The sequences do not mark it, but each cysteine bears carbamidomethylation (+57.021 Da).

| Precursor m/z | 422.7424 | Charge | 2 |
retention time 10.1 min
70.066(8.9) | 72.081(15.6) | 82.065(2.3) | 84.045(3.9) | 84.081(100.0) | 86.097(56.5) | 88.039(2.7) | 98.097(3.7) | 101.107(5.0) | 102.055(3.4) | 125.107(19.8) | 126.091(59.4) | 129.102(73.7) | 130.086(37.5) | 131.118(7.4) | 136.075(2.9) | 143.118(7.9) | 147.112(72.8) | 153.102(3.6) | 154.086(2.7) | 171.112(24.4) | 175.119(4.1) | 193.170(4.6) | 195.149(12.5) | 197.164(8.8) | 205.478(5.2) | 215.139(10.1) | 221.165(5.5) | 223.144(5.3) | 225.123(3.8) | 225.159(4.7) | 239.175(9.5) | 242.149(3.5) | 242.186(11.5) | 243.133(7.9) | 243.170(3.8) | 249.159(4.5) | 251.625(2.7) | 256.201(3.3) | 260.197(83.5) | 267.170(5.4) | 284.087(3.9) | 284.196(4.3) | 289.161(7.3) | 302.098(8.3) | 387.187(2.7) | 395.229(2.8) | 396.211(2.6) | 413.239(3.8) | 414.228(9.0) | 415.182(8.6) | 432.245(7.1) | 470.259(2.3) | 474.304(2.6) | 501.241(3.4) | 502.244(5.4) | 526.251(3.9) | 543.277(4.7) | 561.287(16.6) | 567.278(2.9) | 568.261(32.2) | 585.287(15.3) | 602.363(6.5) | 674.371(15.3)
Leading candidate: [+42.0106]-KLEGDLK, 90%
PTMs: acetylation on the N-terminus
Calculated monoisotopic mass: 843.4702 Da
Error: +0.1 ppm
Bonds covered: 6 of 6
Measured neutral mass: 843.470 Da
Residues the ladder does not order: none
Explained peaks: 84.045 [immonium E-H2O]; 84.081 [immonium K-NH3]; 86.097 [immonium L/I]; 88.039 [immonium D]; 101.107 [immonium K]; 102.055 [immonium E]; 129.102 [y1-H2O]; 130.086 [y1-NH3]; 143.118 [a1]; 147.112 [y1]; 171.112 [b1]; 215.139 [LE-CO internal]; 225.123 [LE-H2O internal]; 242.186 [y2-H2O]; 243.133 [LE internal]; 243.170 [y2-NH3]; 256.201 [a2]; 260.197 [y2]; 267.170 [b2-NH3]; 284.087 [EGD-H2O internal]; 284.196 [b2]; 302.098 [EGD internal]; 395.229 [b3-H2O]; 396.211 [b3-NH3]; 413.239 [b3]; 414.228 [precursor-NH3^2+]; 415.182 [LEGD internal]; 432.245 [y4]; 470.259 [b4]; 543.277 [y5-H2O]; 561.287 [y5]; 567.278 [b5-H2O]; 568.261 [b5-NH3]; 585.287 [b5]; 674.371 [y6]

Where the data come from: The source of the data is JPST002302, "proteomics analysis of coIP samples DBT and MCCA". Source species: Mus musculus. Sample details: genotype: wild type; treatment: IgG control pull-down. For digestion, trypsin was used. Instrument = Q Exactive; fragmentation = HCD.